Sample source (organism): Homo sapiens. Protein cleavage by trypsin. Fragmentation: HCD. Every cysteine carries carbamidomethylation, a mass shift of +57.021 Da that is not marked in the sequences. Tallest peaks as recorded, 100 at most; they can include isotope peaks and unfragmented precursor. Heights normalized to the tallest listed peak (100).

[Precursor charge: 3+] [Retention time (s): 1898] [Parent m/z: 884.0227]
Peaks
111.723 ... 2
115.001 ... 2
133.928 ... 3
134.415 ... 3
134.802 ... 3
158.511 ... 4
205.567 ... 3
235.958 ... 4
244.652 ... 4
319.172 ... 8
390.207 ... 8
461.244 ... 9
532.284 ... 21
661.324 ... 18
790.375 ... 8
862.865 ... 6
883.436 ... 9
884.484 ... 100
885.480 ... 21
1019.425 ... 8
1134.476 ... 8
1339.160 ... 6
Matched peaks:
319.172: y3 +GSR
390.207: y4 +A
461.244: y5 +A
532.284: y6 +A
661.324: y7 +E
790.375: y8 +E
1019.425: y10 +ND
1134.476: y11 +D
Candidate: GGPGGGM(ox)DVEQQEEEDNDEEAAAGSR - 90%
Share of listed intensity explained: 34%
Bonds covered: 8 of 25
Neutral mass: 2649.046 Da
Stretches of unproven order: G1-E15, N17-D18, G24-R26